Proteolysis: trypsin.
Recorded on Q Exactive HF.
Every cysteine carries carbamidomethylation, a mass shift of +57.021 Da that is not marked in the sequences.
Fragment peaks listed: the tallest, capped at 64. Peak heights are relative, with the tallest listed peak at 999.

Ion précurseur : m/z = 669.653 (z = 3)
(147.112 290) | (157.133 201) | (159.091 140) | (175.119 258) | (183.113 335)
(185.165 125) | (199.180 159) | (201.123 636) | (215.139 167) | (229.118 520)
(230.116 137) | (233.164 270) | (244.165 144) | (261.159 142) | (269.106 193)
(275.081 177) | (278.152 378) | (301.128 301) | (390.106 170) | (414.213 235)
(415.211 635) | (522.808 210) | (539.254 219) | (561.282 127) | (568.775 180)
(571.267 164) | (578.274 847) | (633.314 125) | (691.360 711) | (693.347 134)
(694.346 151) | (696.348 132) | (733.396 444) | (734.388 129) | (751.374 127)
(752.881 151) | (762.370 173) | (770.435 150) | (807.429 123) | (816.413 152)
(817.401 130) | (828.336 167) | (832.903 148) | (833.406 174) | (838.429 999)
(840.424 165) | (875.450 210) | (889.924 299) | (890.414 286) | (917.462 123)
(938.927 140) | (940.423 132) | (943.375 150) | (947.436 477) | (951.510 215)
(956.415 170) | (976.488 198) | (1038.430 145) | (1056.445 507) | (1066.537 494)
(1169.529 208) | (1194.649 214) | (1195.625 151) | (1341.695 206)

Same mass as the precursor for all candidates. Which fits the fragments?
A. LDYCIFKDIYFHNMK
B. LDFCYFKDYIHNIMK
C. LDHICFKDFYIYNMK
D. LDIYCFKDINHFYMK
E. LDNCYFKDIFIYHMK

E; LDNCYFKDIFIYHMK. Ion matches (b and y): 5 for A, 5 for B, 5 for C, 5 for D and 16 for E.

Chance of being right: 0.99
Interpreted peaks:
y_1	147.11
a_2	201.12
b_2	229.12
int. IF-CO	233.16
int. IF	261.16
int. HM	269.11
int. NC	275.08
y_2	278.15
int. YH	301.13
int. DNC	390.11
int. IYH	414.21
y_3	415.21
int. FIYH	561.28
y_4	578.27
y_5	691.36
y_11(2+)	752.88
y_12(2+)	832.90
y_12(2+) iso1	833.41
y_6	838.43
y_13(2+)	889.92
y_14-NH3(2+)	938.93
y_14(2+)	947.44
y_7	951.51
b_8-H2O	1038.43
b_8	1056.45
y_8	1066.54
b_9	1169.53
y_10	1341.70